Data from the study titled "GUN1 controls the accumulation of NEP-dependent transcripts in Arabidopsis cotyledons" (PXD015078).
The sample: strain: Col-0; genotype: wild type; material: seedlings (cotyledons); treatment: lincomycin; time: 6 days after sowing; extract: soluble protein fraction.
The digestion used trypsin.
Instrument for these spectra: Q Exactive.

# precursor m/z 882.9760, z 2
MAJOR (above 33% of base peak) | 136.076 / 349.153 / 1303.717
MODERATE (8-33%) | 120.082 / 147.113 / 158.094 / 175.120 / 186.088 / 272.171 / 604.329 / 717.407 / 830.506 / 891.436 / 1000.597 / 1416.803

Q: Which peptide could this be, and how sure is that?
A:
- NAYISTDAVILEQSLK - 99%

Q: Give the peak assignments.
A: 136.076 -> Y immonium; 349.153 -> b3+; 1303.717 -> y12+; 186.088 -> b2+; 158.094 -> a2+; 1416.803 -> y13+; 604.329 -> y5+; 830.506 -> y7+; 717.407 -> y6+; 1000.597 -> y9+; 147.113 -> y1+

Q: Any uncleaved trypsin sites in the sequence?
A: Zero.

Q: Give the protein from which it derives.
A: Probable protein phosphatase 2C 20 (PPC3-1.2, Q9SIU8), residues 103 to 118; it is shared, with other genes numbering 3.

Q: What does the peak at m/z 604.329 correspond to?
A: m/z 604.329 = y5+; the last 5 residues (EQSLK), charge 1+.